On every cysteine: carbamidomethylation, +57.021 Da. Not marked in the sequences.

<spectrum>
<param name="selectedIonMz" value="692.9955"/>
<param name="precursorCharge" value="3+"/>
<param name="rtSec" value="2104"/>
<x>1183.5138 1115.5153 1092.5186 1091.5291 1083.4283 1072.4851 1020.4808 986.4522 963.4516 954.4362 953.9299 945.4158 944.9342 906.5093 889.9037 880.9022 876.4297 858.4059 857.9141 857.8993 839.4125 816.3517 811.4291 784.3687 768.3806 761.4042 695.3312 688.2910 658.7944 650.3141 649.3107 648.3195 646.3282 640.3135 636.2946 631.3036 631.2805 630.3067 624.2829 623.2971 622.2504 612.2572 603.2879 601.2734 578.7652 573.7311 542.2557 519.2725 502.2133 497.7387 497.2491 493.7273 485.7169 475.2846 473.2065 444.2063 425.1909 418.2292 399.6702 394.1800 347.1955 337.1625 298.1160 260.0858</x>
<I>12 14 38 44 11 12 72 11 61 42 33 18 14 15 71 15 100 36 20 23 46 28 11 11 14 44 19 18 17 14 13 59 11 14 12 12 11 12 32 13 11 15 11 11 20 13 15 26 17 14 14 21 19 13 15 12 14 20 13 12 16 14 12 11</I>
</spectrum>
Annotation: y3 +EAK at 347.1955, y4 +A at 418.2292, y5 +T at 519.2725, y6 +E at 648.3195, y7 +L at 761.4042, y8 +D at 876.4297, y9 +S at 963.4516, y10 +G at 1020.4808, y11 +A at 1091.5291, y18^2 at 889.9037, y19^2 +Q at 953.9299, y19^3 at 636.2946, b6 at 640.3135, b8 +AG at 768.3806, b9 +A at 839.4125, b10 +M(+15.99) at 986.4522, b10^2 at 493.7273, b13^2 +AGS at 601.2734, b14^2 +D at 658.7944, y6-H2O at 630.3067, y6-NH3 at 631.3036, y8-H2O at 858.4059, y18-CH4SO^2 at 857.8993, y18-H2O^2 at 880.9022, y19-H2O^2 at 944.9342, y19-NH3^2 at 945.4158, b6-NH3 at 623.2971, b13-H2O at 1183.5138, int. GSD at 260.0858, int. HAGA at 337.1625, y19^2+i at 954.4362
Proposed sequence: GLQFGHAGAM(+15.99)AGSDLETAEAK
Confidence: 0.99
Could also be: n/a
PTMs: oxidation on M10; Molecular formula: C87H137N25O32S; Theoretical neutral mass: 2075.9582 Da; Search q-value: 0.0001; Species: Candidatus Lokiarchaeum; Neutral mass: 2075.965 Da; Order not fixed by the main ion series: G1-L2, F4-H6, A7-G8, E19-K21

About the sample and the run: Sample species: Candidatus Lokiarchaeum ossiferum. Conditions of this sample: material: formaldehyde-crosslinked cell lysate; treatment: anti-Lokiactin antibody pull-down; extract: immunoprecipitation, on-bead digest. Proteins were cut into peptides with trypsin. Recorded on timsTOF HT.